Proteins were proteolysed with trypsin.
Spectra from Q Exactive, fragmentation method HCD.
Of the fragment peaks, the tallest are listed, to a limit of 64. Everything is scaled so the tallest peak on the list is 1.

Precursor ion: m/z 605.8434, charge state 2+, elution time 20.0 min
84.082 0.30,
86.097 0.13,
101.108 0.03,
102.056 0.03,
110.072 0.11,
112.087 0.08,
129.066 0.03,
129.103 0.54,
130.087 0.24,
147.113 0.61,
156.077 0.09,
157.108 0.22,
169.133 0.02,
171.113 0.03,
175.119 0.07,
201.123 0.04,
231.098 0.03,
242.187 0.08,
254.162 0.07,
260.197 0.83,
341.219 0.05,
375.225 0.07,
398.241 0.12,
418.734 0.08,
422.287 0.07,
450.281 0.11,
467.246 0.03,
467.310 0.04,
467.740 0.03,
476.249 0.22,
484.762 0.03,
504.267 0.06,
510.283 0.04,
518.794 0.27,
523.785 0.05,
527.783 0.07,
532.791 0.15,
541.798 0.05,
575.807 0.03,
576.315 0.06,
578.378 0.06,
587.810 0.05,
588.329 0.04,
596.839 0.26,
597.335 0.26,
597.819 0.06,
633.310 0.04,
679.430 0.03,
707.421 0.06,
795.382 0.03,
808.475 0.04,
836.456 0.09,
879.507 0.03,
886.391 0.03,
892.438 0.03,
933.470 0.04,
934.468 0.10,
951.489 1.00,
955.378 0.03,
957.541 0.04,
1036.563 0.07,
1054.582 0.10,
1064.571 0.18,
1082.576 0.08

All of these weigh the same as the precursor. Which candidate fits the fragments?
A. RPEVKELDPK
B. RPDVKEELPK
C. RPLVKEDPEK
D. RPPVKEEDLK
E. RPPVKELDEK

Result: D, RPPVKEEDLK. b and y ions matched in the spectrum: 7 for A, 7 for B, 7 for C, 16 for D and 12 for E.

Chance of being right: 0.99
Assignments:
K-NH3 immonium: 84.082
L/I immonium: 86.097
K immonium: 101.108
E immonium: 102.056
R-NH3 immonium: 112.087
y1-H2O: 129.103
y1-NH3: 130.087
y1: 147.113
y2-H2O: 242.187
b2: 254.162
y2: 260.197
y3: 375.225
b7++: 418.734
a4: 422.287
b4: 450.281
b8-H2O++: 467.246
b8-NH3++: 467.740
b8++: 476.249
y4: 504.267
y9-H2O++: 518.794
b9-H2O++: 523.785
b9++: 532.791
b5: 578.378
p-H2O++: 596.839
p-NH3++: 597.335
y5: 633.310
a6: 679.430
b6: 707.421
b7: 836.456
b8-H2O: 933.470
b8-NH3: 934.468
b8: 951.489
y9-H2O: 1036.563
y9: 1054.582
b9: 1064.571